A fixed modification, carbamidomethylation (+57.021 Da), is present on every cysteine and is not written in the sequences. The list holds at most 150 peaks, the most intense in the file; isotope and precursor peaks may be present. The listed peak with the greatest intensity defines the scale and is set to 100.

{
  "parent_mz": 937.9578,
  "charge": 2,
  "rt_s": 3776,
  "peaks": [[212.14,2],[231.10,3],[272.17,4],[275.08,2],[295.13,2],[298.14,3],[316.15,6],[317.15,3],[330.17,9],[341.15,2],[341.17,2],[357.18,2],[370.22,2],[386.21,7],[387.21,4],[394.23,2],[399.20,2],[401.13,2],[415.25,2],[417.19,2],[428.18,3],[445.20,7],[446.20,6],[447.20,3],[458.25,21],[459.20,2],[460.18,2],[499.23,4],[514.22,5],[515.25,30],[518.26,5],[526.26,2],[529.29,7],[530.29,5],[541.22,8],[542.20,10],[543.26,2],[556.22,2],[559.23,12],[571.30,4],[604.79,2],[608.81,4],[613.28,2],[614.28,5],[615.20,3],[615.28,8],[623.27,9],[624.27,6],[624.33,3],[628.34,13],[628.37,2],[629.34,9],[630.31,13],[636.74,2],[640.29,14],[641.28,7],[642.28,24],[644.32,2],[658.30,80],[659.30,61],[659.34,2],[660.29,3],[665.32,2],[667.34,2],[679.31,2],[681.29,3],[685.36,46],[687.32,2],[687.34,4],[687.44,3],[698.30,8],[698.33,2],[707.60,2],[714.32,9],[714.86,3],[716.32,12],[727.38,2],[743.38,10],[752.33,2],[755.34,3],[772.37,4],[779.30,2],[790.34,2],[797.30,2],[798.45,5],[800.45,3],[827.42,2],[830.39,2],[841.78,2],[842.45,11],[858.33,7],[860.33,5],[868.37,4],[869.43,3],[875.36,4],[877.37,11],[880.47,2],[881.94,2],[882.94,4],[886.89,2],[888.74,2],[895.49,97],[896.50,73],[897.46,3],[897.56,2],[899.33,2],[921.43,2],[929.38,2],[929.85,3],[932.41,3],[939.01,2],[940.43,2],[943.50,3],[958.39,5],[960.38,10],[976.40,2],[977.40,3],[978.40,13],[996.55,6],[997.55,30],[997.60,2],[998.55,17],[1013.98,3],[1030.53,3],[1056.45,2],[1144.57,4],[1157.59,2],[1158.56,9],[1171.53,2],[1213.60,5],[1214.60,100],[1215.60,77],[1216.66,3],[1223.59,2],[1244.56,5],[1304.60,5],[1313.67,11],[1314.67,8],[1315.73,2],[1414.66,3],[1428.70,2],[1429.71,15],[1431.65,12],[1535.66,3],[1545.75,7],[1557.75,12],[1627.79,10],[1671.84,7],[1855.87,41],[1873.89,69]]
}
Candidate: TEVLQCNSTVDVAPWR (fairly high)
Chemical formula: C80H127N23O27S
Calculated mass: 1873.8992 Da
Precursor mass error: +1.0 ppm
Share of listed intensity explained: 10%
Backbone bonds with an ion: 11 of 15
Neutral mass: 1873.901 Da
Ion assignments:
y(3)	458.25
y(5)	628.34
y(7)	842.45
y(6)	743.38
y(14)-NH3	1627.79
b(6)-NH3	714.32
b(3)	330.17
y(5) isotope	629.34
y(4)	529.29
y(13)	1545.75
y(11)	1304.60
y(4) isotope	530.29
b(5)	571.30
y(10)	1144.57
y(8)	943.50
y(12)-H2O	1414.66
y(9)	1030.53
b(8)	932.41
b(2)	231.10

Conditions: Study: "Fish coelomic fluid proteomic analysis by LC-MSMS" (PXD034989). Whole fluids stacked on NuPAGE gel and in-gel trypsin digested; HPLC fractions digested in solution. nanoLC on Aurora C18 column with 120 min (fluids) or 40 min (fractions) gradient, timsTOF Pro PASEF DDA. Digestion enzyme: trypsin. For these measurements the instrument was timsTOF Pro.